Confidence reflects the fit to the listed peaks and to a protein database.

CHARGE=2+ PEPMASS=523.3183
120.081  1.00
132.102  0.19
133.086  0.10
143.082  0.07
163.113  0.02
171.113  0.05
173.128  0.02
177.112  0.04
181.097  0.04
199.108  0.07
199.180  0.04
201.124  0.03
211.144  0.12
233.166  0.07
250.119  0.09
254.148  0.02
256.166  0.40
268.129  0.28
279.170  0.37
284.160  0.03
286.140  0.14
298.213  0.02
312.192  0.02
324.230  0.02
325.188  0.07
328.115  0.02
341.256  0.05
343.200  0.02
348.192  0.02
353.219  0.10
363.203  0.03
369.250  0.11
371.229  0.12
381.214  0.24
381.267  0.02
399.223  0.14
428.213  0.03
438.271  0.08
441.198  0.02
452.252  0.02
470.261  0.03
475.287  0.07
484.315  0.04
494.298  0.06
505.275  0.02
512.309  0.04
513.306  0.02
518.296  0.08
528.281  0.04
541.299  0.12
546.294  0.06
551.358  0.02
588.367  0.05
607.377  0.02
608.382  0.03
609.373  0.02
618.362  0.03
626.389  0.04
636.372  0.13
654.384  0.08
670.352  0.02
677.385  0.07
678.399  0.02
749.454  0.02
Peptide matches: {"AAILPTSIFL": "99%"}
Modified residues: none | Precursor mass error: +0.1 ppm | Backbone bonds with an ion: 6 of 9 | Protein: Protein arginine N-methyltransferase 5 (PRMT5, O14744) | Observed mass: 1044.622 Da | Cleavage: one end was not made by the enzyme | Residues whose order the peaks leave open: P5-S7
Assignments: 132.102 [y1 +L] | 279.170 [y2 +F] | 677.385 [y6] | 143.082 [b2 +AA] | 256.166 [b3 +I] | 369.250 [b4 +L] | 654.384 [b7 +PTS] | 636.372 [b7-H2O] | 749.454 [b8-H2O] | 341.256 [a4] | 626.389 [a7] | 171.113 [internal PT-CO] | 173.128 [internal SI-CO] | 181.097 [internal PT-H2O] | 199.108 [internal PT] | 201.124 [internal SI] | 211.144 [internal LP] | 268.129 [internal PTS-H2O] | 286.140 [internal PTS] | 298.213 [internal AIL] | 312.192 [internal LPT] | 324.230 [internal ILP] | 348.192 [internal SIF] | 399.223 [internal LPTS] | 546.294 [internal PTSIF] | 120.081 [F immonium]

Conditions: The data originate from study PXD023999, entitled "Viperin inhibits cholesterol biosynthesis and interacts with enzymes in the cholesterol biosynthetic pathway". Species: Homo sapiens. Sample conditions: strain: HEK293T; material: cells; genotype: 3x-FLAG-viperin overexpression; treatment: anti-FLAG pull-down; extract: anti-FLAG immunoprecipitation. The digest was prepared with trypsin. Tandem mass spectra were obtained on Orbitrap Fusion by means of HCD fragmentation.